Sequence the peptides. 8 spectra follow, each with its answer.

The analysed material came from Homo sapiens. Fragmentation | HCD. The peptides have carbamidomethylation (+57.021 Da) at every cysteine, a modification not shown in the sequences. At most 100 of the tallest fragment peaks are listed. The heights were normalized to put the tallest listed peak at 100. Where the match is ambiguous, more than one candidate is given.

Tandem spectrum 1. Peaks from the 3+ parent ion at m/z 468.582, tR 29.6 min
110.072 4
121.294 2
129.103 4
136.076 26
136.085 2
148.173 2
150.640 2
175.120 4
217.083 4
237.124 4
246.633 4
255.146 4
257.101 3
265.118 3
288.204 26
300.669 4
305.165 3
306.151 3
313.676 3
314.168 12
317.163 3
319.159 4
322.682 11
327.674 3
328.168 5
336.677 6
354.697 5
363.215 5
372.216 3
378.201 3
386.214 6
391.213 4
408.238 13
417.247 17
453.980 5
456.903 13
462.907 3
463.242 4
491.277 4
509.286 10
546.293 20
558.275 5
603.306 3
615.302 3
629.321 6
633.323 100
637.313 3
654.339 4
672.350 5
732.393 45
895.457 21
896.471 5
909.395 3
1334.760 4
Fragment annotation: {"immonium H": 110.072, "immonium Y": 136.076, "y1": 175.120, "internal-SE": 217.083, "internal-TY-28": 237.124, "b5-17^2": 246.633, "b5^2": 255.146, "internal-TY": 265.118, "y2": 288.204, "y5^2": 317.163, "b6-18^2": 327.674, "b6-17^2": 328.168, "b6^2": 336.677, "b7^2": 386.214, "b4-17": 391.213, "b4": 408.238, "y3": 417.247, "precursor-17^3": 462.907, "precursor-17^3 iso1": 463.242, "b5-18": 491.277, "b5": 509.286, "y4": 546.293, "y9-18^2": 558.275, "y11-18^2": 629.321, "y5": 633.323, "b6-18": 654.339, "b6": 672.350, "y6": 732.393, "y7": 895.457}
Best hit: KAAHTYVSEELR 99%
Chemical formula: C61H98N18O20 | Stretches of unproven order: K1-H4

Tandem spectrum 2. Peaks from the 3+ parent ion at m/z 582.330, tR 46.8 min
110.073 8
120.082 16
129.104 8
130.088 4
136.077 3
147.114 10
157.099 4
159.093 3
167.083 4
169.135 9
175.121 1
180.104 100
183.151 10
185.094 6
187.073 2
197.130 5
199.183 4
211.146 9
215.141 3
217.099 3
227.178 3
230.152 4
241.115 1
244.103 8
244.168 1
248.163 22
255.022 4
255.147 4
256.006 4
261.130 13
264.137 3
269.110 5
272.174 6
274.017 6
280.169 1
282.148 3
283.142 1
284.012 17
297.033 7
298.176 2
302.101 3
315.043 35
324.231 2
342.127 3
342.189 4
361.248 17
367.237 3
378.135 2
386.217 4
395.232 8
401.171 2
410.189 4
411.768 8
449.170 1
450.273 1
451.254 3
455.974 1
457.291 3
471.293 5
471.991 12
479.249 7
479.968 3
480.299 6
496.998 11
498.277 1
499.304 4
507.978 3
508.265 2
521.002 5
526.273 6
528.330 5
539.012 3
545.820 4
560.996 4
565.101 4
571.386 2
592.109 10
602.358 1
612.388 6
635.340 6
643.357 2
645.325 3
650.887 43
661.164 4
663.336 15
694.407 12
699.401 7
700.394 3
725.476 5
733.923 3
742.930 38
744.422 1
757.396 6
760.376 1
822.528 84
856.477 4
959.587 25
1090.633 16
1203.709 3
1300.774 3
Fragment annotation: {"immonium H": 110.073, "y1": 175.121, "b2-64": 197.130, "y2-17": 255.147, "b2": 261.130, "internal-PSP-18": 264.137, "y2": 272.174, "internal-PSP": 282.148, "internal-PLI": 324.231, "internal-PIM": 342.189, "y3": 386.217, "internal-PSPI": 395.232, "y7^2": 411.768, "internal-PIMH": 479.249, "y8^2": 480.299, "y4": 499.304, "internal-PSPIM": 526.273, "y9^2": 545.820, "precursor-64^3": 560.996, "y10^2": 602.358, "y5": 612.388, "y11^2": 650.887, "internal-PSPIMH": 663.336, "y12^2": 694.407, "y6": 725.476, "y13-18^2": 733.923, "y13^2": 742.930, "y7": 822.528, "y8": 959.587, "y9": 1090.633, "y10": 1203.709, "y11": 1300.774}
Best hit: LM[Oxidation]PSPIMHPLILNPR 99%
Chemical formula: C79H133N21O19S2 | Stretches of unproven order: L1-M2

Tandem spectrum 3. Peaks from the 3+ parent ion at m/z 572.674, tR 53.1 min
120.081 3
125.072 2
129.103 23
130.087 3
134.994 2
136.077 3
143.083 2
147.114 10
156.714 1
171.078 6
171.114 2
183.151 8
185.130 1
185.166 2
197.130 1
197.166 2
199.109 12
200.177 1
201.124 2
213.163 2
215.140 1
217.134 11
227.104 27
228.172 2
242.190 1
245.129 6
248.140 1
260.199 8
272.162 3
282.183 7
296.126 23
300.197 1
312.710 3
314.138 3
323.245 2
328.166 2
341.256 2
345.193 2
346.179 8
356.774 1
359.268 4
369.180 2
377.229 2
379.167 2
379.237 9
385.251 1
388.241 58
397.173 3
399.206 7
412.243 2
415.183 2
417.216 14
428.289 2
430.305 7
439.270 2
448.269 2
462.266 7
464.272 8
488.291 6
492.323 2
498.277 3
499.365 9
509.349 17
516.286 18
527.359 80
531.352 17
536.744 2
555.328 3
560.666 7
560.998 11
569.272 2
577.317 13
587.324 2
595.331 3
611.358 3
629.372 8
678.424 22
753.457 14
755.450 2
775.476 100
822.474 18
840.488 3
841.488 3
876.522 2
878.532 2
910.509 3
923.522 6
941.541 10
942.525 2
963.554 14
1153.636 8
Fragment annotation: {"immonium F": 120.081, "y1-18": 129.103, "y1-17": 130.087, "y1": 147.114, "internal-AV": 171.114, "internal-VP": 197.130, "internal-TP": 199.109, "a2": 200.177, "internal-LS": 201.124, "internal-PF-28": 217.134, "internal-PE": 227.104, "b2": 228.172, "y2-18": 242.190, "internal-PF": 245.129, "y2": 260.199, "internal-TAV": 272.162, "internal-PES-18": 296.126, "b6^2": 312.710, "internal-PES": 314.138, "b3-18": 323.245, "internal-TPF-18": 328.166, "b3": 341.256, "internal-TPF": 346.179, "y3": 359.268, "b7^2": 377.229, "y7-18^2": 379.237, "y7^2": 388.241, "internal-PEST": 415.183, "internal-PFTA": 417.216, "b4": 428.289, "y4": 430.305, "b9-18^2": 462.266, "a5": 499.365, "b5-18": 509.349, "internal-PFTAV": 516.286, "b5": 527.359, "y5": 531.352, "y11^2": 595.331, "internal-PFTAVL": 629.372, "y6": 678.424, "b7": 753.457, "y7": 775.476, "b8-18": 822.474, "b8": 840.488, "y8": 876.522, "b9-18": 923.522, "b9": 941.541, "y9": 963.554}
Best hit: KVLSVPESTPFTAVLK 99%
Chemical formula: C80H134N18O23 | Stretches of unproven order: K1-V2

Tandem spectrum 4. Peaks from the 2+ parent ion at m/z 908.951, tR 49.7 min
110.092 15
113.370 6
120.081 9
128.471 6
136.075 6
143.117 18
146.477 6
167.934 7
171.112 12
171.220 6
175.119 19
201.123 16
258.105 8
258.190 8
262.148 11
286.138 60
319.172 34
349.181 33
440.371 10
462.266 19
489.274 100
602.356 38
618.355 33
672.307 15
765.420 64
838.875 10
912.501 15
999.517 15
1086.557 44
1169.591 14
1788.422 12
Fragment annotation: {"immonium F": 120.081, "immonium Y": 136.075, "a2": 143.117, "b2": 171.112, "y1": 175.119, "y2": 262.148, "b3": 286.138, "y3": 319.172, "y5": 489.274, "y6": 602.356, "y12-18^2": 672.307, "y7": 765.420, "y8": 912.501, "y9": 999.517, "y10": 1086.557, "y11-64": 1169.591}
Best hit: AVDLGQM[Oxidation]SSFYIGLGSR 90%
Chemical formula: C79H125N21O26S | Stretches of unproven order: A1-V2, L4-M7, G13-L14

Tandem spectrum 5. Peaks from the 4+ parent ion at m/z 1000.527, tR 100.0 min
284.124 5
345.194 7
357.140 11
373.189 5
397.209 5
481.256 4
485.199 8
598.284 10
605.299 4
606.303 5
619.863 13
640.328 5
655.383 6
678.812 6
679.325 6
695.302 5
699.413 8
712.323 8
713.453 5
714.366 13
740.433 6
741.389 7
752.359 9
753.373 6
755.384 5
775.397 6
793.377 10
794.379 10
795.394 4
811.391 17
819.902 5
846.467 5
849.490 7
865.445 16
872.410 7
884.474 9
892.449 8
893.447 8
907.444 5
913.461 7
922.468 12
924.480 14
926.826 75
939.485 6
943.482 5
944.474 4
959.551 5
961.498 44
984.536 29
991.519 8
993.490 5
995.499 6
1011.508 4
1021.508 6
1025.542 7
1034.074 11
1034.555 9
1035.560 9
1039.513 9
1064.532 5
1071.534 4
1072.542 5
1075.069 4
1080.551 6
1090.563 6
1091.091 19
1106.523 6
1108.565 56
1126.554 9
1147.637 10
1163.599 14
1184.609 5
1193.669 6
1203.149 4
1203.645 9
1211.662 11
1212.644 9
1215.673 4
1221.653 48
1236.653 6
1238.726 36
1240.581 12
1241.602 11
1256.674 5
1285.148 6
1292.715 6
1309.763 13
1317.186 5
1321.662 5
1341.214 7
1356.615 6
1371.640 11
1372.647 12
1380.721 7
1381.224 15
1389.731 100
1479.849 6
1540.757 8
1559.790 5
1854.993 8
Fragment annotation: {"internal-PGSD": 357.140, "b9^2": 481.256, "internal-PGSDQ": 485.199, "internal-PGSDQL": 598.284, "y12^2": 619.863, "y13^2": 655.383, "b7": 699.413, "y7": 713.453, "y15^2": 740.433, "b8": 846.467, "y17^2": 884.474, "y27^3": 926.826, "b9-18": 943.482, "b9-17": 944.474, "b9": 961.498, "y19^2": 984.536, "y20-17^2": 1025.542, "y20^2": 1034.074, "b10-18": 1090.563, "y21^2": 1091.091, "b10": 1108.565, "y22^2": 1147.637, "y23-17^2": 1203.149, "b11-18": 1203.645, "y23^2": 1211.662, "b11": 1221.653, "y12": 1238.726, "y13-17": 1292.715, "y13": 1309.763, "y26^2": 1341.214, "y27-18^2": 1380.721, "y27-18^2 iso1": 1381.224, "y27^2": 1389.731, "y15": 1479.849, "b15-18": 1559.790, "y18": 1854.993}
Best hit: SVGIKDVFDFIPGSDQLNVISCQGLAPSQGRPGLSLVK 90%
Chemical formula: C177H288N48O55S | Stretches of unproven order: S1-V7, G13-D15, C22-Q23, G24-L25, P27-R31, P32-K38

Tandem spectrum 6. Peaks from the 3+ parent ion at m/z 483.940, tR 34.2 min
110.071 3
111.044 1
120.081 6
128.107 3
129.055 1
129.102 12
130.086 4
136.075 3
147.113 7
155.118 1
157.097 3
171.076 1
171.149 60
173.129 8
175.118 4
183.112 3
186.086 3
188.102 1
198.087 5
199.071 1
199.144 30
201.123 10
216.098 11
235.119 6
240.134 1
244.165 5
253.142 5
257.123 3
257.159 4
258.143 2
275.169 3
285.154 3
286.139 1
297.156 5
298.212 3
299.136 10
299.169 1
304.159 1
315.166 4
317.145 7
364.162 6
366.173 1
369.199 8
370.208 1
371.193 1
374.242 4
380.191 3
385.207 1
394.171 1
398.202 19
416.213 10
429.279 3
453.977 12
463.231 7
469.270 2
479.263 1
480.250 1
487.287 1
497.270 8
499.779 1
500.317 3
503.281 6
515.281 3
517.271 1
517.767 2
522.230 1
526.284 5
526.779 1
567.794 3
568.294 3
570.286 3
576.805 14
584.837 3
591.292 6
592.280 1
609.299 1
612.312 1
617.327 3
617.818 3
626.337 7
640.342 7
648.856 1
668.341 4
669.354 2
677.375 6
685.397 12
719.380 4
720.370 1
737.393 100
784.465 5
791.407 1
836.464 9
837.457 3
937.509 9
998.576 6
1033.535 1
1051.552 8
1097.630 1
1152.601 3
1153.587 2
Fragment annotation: {"immonium H": 110.071, "y1-18": 129.102, "y1-17": 130.086, "y1": 147.113, "a2": 171.149, "internal-VT-28": 173.129, "internal-VT-18": 183.112, "internal-TN-28": 188.102, "internal-TN-18": 198.087, "b2": 199.144, "internal-VT": 201.123, "internal-TN": 216.098, "internal-PH": 235.119, "y2-18": 257.159, "y2-17": 258.143, "y2": 275.169, "internal-VTN-18": 297.156, "b3": 298.212, "internal-TNT-18": 299.136, "internal-VTN": 315.166, "internal-TNT": 317.145, "internal-PHE": 364.162, "y6^2": 369.199, "y3": 374.242, "internal-VTNT": 416.213, "internal-VPHE": 463.231, "y4": 503.281, "y9-18^2": 517.271, "y9-17^2": 517.767, "y9^2": 526.284, "y10-18^2": 567.794, "y10-17^2": 568.294, "y10^2": 576.805, "internal-PHEVQ": 591.292, "y11-18^2": 617.327, "y11-17^2": 617.818, "y11^2": 626.337, "y5": 640.342, "y6-18": 719.380, "y6-17": 720.370, "y6": 737.393, "y7": 836.464, "y8": 937.509, "y9-18": 1033.535, "y9": 1051.552, "y10": 1152.601}
Best hit: VVVTNTVPHEVQK 99%
Chemical formula: C64H108N18O20 | Stretches of unproven order: none

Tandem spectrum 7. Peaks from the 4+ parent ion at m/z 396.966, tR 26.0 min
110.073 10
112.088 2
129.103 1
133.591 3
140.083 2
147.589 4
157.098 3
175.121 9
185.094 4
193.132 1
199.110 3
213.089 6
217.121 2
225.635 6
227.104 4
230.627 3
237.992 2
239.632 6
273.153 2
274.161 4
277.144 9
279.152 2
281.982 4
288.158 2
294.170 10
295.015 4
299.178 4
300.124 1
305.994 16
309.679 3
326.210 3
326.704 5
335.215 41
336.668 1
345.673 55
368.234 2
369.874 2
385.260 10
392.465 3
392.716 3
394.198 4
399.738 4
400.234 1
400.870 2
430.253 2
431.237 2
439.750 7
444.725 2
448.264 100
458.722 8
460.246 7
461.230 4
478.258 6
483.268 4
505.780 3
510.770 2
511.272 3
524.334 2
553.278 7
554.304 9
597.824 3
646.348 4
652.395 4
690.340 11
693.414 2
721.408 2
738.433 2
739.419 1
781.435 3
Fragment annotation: {"immonium H": 110.073, "immonium R-17": 112.088, "b2^2": 147.589, "internal-PS-28": 157.098, "y1": 175.121, "internal-PS": 185.094, "y3^2": 193.132, "internal-PE-28": 199.110, "internal-PD": 213.089, "internal-PE": 227.104, "b4-18^2": 230.627, "b4^2": 239.632, "b2-17": 277.144, "b5-18^2": 279.152, "b5^2": 288.158, "b2": 294.170, "y7^3": 299.178, "internal-SPD": 300.124, "y5-17^2": 326.704, "y5^2": 335.215, "b6-18^2": 336.668, "b6^2": 345.673, "y3-17": 368.234, "y9^3": 369.874, "y3": 385.260, "precursor-18^4": 392.465, "precursor-17^4": 392.716, "b7^2": 394.198, "y6^2": 399.738, "b10^3": 400.870, "y11^3": 431.237, "y7-17^2": 439.750, "y7^2": 448.264, "b8^2": 458.722, "b4-18": 460.246, "b4-17": 461.230, "b4": 478.258, "y12^3": 483.268, "y8^2": 505.780, "internal-PEQR": 511.272, "y4-17": 524.334, "y9^2": 554.304, "y10^2": 597.824, "y11^2": 646.348, "y5-17": 652.395, "b6": 690.340, "internal-PEQRPL": 721.408, "y6-17": 781.435}
Best hit: HRPSPDPEQRPLR 99%
Chemical formula: C67H109N25O20 | Stretches of unproven order: Q9-R10, P11-L12

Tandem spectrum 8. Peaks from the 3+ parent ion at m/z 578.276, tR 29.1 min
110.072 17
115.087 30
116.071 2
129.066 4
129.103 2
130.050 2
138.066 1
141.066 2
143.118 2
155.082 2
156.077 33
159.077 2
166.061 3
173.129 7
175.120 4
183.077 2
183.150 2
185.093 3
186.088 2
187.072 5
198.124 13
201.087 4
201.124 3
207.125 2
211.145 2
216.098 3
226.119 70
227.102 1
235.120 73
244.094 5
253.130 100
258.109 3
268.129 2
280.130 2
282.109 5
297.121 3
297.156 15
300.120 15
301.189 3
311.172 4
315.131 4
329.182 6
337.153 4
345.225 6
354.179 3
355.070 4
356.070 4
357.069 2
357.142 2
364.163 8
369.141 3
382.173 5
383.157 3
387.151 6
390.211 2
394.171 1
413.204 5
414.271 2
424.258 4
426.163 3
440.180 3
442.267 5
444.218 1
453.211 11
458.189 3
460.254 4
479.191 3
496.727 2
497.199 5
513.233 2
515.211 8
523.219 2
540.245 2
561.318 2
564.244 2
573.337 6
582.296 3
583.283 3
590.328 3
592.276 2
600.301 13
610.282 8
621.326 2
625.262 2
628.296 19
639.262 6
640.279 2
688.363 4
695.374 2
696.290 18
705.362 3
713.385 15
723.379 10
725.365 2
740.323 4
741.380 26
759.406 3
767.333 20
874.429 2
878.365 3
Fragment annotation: {"immonium H": 110.072, "y1-18": 138.066, "y1": 156.077, "a2": 183.150, "internal-AGG": 186.088, "b2": 211.145, "internal-SAG": 216.098, "y2-18": 235.120, "internal-GGE": 244.094, "y2": 253.130, "internal-GEA": 258.109, "internal-PSD-18": 282.109, "internal-PQA": 297.156, "internal-PSD": 300.120, "internal-AGGE": 315.131, "internal-SAGI": 329.182, "internal-PQAG": 354.179, "y3-18": 364.163, "y3": 382.173, "internal-PSDS": 387.151, "b4": 413.204, "y4": 453.211, "internal-PSDSA": 458.189, "y10^2": 496.727, "internal-PSDSAG": 515.211, "internal-PQAGGE": 540.245, "y5-18": 564.244, "a7": 600.301, "b7-18": 610.282, "b7": 628.296, "y7": 696.290, "a8": 713.385, "b8": 741.380, "y8": 767.333, "y9-17": 878.365}
Best hit: LPSDSAGIPQAGGEAEPH 99%
Chemical formula: C73H113N21O28 | Stretches of unproven order: L1-P2, S3-D4, S5-G7, P9-Q10, G12-E14